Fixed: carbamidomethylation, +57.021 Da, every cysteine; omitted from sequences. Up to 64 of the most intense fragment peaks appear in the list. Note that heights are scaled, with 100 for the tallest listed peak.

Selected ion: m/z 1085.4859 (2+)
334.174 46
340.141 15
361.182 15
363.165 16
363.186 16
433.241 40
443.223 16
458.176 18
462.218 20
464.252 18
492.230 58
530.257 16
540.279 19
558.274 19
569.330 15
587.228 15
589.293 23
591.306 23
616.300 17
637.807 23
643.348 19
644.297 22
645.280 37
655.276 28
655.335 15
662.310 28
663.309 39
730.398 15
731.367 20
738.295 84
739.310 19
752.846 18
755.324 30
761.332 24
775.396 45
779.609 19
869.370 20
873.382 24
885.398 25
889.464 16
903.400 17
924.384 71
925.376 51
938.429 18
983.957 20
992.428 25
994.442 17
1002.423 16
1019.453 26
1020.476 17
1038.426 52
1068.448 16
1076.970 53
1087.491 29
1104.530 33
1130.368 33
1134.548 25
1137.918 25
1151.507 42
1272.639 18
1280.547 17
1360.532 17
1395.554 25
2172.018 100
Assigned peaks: 363.186 (y(3) +ESK) | 492.230 (y(4) +E) | 738.295 (y(6) +MD) | 924.384 (y(7) +W) | 1038.426 (y(8) +N) | 1151.507 (y(9) +L) | 1280.547 (y(10) +E) | 1395.554 (y(11) +D) | 869.370 (y(14) 2+ +DNL) | 992.428 (y(16) 2+ +FV) | 334.174 (b(3) +SVF) | 433.241 (b(4) +V) | 662.310 (b(6) +DN) | 775.396 (b(7) +L) | 1019.453 (b(9) +DE) | 530.257 (b(5)-H2O) | 644.297 (b(6)-H2O) | 645.280 (b(6)-NH3) | 873.382 (b(8)-NH3) | 1002.423 (b(9)-NH3) | 1076.970 (precursor-NH3 2+)
Putative IDs:
#1 SVFVDNLDELNWMDEESK - 99%
Calculated monoisotopic mass: 2168.9572 Da; Backbone bonds with an ion: 12 of 17; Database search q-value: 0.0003; From protein: Membrane metallo-endopeptidase-like 1 (Mmel1, Q9JLI3); Precursor neutral mass: 2168.957 Da

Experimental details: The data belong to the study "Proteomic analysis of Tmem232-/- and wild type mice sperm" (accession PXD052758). Organism(s): Mus musculus. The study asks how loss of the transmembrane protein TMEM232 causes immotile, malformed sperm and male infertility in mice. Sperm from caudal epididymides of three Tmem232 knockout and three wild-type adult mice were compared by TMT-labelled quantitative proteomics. Sample conditions: material: sperm from caudal epididymis; time: 8 weeks old; multiplexed genotypes: Tmem232 knockout and wild type. The proteins had been digested by trypsin. Run on timsTOF Pro. Peaks come from MaxQuant's processed lists, in which most multiply charged fragments are given as 1+.